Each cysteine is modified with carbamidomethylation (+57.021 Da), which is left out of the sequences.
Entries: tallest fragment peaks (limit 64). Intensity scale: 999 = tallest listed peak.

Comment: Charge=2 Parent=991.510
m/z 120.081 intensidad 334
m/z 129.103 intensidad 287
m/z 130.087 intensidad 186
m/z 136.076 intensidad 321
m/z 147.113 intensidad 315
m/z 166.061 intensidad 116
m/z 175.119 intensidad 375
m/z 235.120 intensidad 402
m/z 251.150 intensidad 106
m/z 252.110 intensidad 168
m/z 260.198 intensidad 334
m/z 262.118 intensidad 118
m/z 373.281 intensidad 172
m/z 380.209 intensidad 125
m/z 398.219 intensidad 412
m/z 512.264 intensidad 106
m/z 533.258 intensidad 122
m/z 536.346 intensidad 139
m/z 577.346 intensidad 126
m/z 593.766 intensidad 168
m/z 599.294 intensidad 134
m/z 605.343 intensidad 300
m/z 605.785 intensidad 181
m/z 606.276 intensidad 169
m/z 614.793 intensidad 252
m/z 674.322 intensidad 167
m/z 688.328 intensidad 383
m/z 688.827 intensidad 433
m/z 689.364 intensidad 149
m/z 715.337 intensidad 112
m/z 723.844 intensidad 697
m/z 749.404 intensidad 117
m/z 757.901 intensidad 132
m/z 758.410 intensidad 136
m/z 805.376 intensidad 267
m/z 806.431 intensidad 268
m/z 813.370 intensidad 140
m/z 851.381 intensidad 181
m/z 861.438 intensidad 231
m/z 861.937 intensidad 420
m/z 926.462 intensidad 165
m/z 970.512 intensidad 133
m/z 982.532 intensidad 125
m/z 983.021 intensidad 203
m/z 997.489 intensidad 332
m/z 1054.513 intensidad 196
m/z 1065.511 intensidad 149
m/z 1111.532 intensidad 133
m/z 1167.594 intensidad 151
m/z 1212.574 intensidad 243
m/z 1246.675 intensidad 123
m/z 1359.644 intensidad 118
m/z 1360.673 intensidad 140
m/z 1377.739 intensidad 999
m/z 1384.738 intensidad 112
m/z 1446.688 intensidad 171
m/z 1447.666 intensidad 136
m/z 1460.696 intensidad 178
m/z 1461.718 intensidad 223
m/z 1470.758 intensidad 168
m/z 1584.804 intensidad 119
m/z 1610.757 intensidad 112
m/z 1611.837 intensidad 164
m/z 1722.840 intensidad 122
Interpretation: FIHNSHDLTYFAYLIK
How sure: 99%
Calculated monoisotopic mass: 1981.0098 Da | Cleavages seen: 13 of 15 | Protein match: TBC1 domain family member 4 (TBC1D4, O60343) | Neutral mass: 1981.005 Da | Order not shown by the fragments: F1-I2, L8-T9
Peaks accounted for:
immonium F: 120.081
y1-H2O: 129.103
y1-NH3: 130.087
immonium Y: 136.076
y1: 147.113
internal IH: 251.150
internal HN: 252.110
y2: 260.198
y3: 373.281
b3-H2O: 380.209
b3: 398.219
b4: 512.264
b9²⁺: 533.258
y4: 536.346
b5: 599.294
b10-H2O²⁺: 605.785
b10-NH3²⁺: 606.276
b10²⁺: 614.793
b11²⁺: 688.328
b11²⁺+i: 688.827
b12-NH3²⁺: 715.337
b12²⁺: 723.844
b13²⁺: 805.376
b7: 851.381
y14²⁺: 861.438
y14²⁺+i: 861.937
b9: 1065.511
y10: 1246.675
b12: 1446.688
y12: 1470.758
y13: 1584.804
b14: 1722.840

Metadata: The sample was taken from Homo sapiens. Conditions of this sample: run type: fraction series; strain: HEK293; material: cells; dose: 250 µg peptide; fraction: 06. Digestion: trypsin. The spectra were recorded with HCD fragmentation.